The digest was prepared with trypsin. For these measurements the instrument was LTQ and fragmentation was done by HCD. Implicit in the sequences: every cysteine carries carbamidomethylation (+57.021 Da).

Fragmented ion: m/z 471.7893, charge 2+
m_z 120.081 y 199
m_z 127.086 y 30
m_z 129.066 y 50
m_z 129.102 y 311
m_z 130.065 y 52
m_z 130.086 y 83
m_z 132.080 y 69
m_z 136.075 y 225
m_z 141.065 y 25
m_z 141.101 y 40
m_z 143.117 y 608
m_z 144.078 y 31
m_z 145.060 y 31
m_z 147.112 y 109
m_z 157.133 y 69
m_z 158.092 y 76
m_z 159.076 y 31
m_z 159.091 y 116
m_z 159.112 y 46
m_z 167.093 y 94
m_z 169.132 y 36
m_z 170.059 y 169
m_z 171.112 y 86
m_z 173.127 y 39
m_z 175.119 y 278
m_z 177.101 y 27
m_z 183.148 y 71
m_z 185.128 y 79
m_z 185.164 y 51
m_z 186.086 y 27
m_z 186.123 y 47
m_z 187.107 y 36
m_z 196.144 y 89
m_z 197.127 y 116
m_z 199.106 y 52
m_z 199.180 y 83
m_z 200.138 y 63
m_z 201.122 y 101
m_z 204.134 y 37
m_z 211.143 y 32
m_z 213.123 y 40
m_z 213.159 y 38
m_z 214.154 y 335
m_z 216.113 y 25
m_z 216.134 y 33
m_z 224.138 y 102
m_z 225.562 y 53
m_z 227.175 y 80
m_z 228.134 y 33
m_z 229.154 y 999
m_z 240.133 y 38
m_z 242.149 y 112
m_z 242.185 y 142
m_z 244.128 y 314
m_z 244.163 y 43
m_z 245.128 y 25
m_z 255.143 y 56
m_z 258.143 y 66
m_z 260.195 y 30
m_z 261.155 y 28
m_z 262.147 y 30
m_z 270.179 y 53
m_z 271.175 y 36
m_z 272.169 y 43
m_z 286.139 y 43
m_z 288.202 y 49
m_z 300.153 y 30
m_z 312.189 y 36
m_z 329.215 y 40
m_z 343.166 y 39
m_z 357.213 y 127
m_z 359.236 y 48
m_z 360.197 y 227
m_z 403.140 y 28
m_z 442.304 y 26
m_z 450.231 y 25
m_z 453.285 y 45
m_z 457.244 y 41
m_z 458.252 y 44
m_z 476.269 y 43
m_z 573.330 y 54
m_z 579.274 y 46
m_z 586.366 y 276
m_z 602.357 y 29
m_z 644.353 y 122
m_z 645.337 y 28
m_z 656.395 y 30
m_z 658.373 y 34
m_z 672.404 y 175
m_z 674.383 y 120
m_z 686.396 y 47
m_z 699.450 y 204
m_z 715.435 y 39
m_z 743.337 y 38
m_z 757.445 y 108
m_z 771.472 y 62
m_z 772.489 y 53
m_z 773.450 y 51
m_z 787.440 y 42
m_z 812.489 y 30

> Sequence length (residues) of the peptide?
10 residues in total.

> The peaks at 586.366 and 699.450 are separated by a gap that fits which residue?
Observed 113.084, residue mass 113.084, matched to leucine or isoleucine (L/I).

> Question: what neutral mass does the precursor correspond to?
941.564 Da. Working: subtract the proton mass 1.00728 from the m/z, then multiply by 2.

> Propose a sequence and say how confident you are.
SGVLILGAGR
Reliability: good

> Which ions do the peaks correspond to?
  175.119 y1
  360.197 y4
  586.366 y6
  699.450 y7
  145.060 b2
  244.128 b3
  357.213 b4
  158.092 y1-NH3
  216.134 a3
  329.215 a4

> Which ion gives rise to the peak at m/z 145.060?
The identity of the m/z 145.060 peak is b2: the first 2 residues (SG), charge 1+.

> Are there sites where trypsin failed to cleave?
Zero.

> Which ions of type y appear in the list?
y1, y4, y6 and y7.